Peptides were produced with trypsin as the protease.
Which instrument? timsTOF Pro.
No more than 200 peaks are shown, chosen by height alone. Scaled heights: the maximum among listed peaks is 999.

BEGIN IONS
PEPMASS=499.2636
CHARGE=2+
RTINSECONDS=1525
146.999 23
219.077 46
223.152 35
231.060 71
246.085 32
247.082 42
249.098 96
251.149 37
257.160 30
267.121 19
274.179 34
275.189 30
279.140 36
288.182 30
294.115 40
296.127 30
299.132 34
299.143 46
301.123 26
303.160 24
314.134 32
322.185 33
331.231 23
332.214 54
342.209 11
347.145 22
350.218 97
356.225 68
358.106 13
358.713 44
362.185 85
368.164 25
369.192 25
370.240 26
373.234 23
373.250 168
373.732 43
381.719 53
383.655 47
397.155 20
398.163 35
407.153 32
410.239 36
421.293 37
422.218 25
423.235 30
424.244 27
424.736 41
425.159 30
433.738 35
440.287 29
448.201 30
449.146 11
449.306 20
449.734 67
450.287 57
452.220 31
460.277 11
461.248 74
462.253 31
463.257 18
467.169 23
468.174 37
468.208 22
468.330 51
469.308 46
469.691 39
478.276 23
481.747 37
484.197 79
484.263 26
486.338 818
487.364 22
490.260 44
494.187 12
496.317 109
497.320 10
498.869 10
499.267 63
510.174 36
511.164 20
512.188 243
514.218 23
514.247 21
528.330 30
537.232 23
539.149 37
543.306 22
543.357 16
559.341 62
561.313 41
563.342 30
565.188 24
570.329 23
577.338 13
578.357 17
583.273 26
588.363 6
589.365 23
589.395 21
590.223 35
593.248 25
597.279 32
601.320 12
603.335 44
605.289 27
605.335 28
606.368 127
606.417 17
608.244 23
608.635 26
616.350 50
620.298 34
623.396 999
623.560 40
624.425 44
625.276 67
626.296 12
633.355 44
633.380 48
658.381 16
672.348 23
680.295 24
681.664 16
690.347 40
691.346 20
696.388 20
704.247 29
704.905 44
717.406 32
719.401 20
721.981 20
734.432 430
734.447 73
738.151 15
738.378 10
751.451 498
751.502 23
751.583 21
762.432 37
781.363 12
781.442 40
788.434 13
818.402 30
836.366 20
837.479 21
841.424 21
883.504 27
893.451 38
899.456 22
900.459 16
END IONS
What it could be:
* DMQHLVVR (confidence 98%)
Elemental formula: C42H72N14O12S; Theoretical neutral mass: 996.5175 Da; Mass error: -4.8 ppm; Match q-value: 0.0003; Observed mass: 996.513 Da; Order not fixed by the main ion series: D1-M2, V6-R8
Ion assignments: 373.250 (y3), 486.338 (y4), 623.396 (y5), 751.451 (y6), 512.188 (b4), 625.276 (b5), 257.160 (y2-17), 356.225 (y3-17), 469.308 (y4-17), 606.368 (y5-17), 734.432 (y6-17), 358.106 (b3-17), 494.187 (b4-18), 608.244 (b5-17), 219.077 (a2), 484.197 (a4), 597.279 (a5), 490.260 (p-18^2), 223.152 (internal HL-28), 251.149 (internal HL), 350.218 (internal HLV), 478.276 (internal QHLV)